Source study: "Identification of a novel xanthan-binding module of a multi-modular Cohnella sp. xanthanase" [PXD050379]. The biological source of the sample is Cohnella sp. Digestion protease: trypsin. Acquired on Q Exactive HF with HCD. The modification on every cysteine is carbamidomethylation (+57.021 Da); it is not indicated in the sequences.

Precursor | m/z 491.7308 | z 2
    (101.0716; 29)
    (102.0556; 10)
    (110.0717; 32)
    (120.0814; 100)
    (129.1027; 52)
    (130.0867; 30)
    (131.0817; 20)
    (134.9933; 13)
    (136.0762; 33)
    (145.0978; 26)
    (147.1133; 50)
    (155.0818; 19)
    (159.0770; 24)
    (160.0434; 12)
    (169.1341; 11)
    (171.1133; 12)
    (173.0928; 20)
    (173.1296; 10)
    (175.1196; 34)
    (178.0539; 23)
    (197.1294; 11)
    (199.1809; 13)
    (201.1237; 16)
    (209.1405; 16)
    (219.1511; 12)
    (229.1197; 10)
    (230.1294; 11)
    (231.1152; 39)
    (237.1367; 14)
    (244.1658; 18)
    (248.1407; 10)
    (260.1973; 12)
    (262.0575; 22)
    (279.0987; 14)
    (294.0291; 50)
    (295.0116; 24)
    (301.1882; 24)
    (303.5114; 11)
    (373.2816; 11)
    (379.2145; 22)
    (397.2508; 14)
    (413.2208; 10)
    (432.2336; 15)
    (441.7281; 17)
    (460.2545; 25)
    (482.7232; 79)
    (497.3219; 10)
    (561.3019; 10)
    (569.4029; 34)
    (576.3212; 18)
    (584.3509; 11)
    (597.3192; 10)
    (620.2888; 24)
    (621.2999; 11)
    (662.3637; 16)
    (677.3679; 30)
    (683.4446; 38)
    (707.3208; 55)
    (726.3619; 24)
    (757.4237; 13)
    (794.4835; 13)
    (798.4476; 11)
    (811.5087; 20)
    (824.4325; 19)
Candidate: QFSGMMGPK (almost certain)
Modifications: none
Measured neutral mass: 981.447 Da
Order not fixed by the main ion series: Q1-F2, G4-M5
What each peak is: y1 147.1133, y2 244.1658, y3 301.1882, y4 432.2336, y6 620.2888, y7 707.3208, y1-H2O 129.1027, y1-NH3 130.0867, a1 101.0716, a2 248.1407, prec-H2O²⁺ 482.7232, immonium F 120.0814